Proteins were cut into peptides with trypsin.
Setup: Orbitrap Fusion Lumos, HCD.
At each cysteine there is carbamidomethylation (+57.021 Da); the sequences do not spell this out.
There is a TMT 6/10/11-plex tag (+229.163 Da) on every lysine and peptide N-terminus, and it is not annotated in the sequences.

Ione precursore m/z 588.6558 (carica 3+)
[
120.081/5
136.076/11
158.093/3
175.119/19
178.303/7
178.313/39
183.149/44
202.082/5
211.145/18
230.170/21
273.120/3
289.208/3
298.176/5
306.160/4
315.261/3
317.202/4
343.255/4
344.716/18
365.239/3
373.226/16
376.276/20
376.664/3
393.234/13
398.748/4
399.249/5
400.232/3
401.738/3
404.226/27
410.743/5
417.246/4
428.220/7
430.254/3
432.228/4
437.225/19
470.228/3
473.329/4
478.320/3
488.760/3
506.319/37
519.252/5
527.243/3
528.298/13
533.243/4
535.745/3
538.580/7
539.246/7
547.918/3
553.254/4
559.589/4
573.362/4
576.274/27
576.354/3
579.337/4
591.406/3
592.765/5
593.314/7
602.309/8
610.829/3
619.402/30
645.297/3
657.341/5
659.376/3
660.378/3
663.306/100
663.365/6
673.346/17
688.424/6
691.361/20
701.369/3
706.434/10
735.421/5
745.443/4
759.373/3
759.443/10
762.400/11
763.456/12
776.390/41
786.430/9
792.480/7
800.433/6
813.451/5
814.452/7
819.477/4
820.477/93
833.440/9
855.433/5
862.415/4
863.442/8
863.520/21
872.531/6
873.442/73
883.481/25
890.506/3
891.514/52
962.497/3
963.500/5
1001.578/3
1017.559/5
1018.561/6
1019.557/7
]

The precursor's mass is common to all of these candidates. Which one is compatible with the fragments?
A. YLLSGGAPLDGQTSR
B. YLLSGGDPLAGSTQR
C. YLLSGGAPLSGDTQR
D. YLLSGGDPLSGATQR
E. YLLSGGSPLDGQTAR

Choose C, YLLSGGAPLSGDTQR.

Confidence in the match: very strong
Explained peaks:
| m/z | ion |
|---|---|
| 175.12 | y1 |
| 404.23 | y3 |
| 519.25 | y4 |
| 576.27 | y5 |
| 663.31 | y6 |
| 776.39 | y7 |
| 873.44 | y8 |
| 437.23 | y8(2+) |
| 393.23 | b1 |
| 506.32 | b2 |
| 619.40 | b3 |
| 706.43 | b4 |
| 763.46 | b5 |
| 820.48 | b6 |
| 891.51 | b7 |
| 158.09 | y1-NH3 |
| 645.30 | y6-H2O |
| 855.43 | y8-H2O |
| 428.22 | y8-H2O(2+) |
| 688.42 | b4-H2O |
| 745.44 | b5-H2O |
| 365.24 | a1 |
| 478.32 | a2 |
| 591.41 | a3 |
| 792.48 | a6 |
| 863.52 | a7 |
| 183.15 | int(PL-CO) |
| 202.08 | int(SGG) |
| 211.15 | int(PL) |
| 273.12 | int(SGGA) |
| 298.18 | int(PLS) |
| 470.23 | int(PLSGD) |
| 136.08 | immonium Y |
| 230.17 | whole tag |